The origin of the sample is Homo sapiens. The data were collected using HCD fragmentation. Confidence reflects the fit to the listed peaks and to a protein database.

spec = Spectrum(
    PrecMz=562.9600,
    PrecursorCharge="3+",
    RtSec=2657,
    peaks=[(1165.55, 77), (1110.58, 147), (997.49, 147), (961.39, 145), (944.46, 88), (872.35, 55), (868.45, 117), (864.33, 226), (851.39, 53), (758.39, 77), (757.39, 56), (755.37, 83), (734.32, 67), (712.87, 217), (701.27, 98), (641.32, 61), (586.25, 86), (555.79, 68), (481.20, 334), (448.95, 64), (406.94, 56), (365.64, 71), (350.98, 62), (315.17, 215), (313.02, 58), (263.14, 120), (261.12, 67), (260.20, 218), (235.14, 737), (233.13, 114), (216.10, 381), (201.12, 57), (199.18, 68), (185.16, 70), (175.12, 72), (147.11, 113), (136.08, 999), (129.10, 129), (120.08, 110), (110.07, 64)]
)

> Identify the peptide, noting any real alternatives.
YVTNVLEINHEDLK
Posterior probability: 99%

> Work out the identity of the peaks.
* 110.07 = immonium H
* 129.10 = y1-H2O
* 136.08 = immonium Y
* 147.11 = y1
* 201.12 = VT internal
* 216.10 = TN internal
* 235.14 = a2
* 260.20 = y2
* 263.14 = b2
* 315.17 = VTN internal
* 555.79 = y9^2+
* 641.32 = y5
* 712.87 = y12^2+
* 755.37 = y6
* 868.45 = y7
* 997.49 = y8
* 1110.58 = y9

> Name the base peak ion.
The ion immonium Y accounts for m/z 136.08: the immonium ion of tyrosine.